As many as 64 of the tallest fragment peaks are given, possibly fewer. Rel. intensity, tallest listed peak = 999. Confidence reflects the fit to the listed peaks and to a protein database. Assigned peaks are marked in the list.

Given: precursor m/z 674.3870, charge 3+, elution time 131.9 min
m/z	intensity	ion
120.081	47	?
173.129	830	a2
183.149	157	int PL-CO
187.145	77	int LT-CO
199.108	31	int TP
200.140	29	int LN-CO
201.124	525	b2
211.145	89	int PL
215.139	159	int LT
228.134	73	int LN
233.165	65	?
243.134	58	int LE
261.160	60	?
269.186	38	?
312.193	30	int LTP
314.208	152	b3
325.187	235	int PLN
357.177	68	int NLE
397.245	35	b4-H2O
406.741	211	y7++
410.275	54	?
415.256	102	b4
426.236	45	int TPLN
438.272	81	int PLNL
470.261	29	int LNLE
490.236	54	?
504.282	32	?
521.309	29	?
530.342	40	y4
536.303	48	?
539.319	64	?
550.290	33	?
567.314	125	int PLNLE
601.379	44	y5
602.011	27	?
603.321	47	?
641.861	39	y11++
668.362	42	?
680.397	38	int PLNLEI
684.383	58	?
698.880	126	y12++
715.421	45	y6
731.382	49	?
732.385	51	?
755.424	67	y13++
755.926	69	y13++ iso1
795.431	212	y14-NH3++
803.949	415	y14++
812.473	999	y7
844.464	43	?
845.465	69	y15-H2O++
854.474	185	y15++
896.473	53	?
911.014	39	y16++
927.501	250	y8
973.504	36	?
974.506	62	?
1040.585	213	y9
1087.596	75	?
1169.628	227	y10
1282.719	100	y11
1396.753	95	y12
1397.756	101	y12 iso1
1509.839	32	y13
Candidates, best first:
1. SLLTPLNLEIDPNAQRVK (confident)
Formula: C89H153N25O28; Calculated monoisotopic mass: 2020.1317 Da; Mass error: +3.7 ppm; Bonds covered: 13 of 17; Source protein: Keratin, type II cuticular Hb4 (KRT84, Q9NSB2); Species: Homo sapiens; Measured neutral mass: 2020.139 Da; Residues the ladder does not order: S1-L2, Q15-K18

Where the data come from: The biological material was derived from Homo sapiens. Experimental condition: material: stimulated saliva; extract: LysC and trypsin digest; method: nano-LC C18 reversed phase, Q Exactive HF, top12 DDA HCD. Proteins were proteolysed with trypsin. Frag. method: HCD.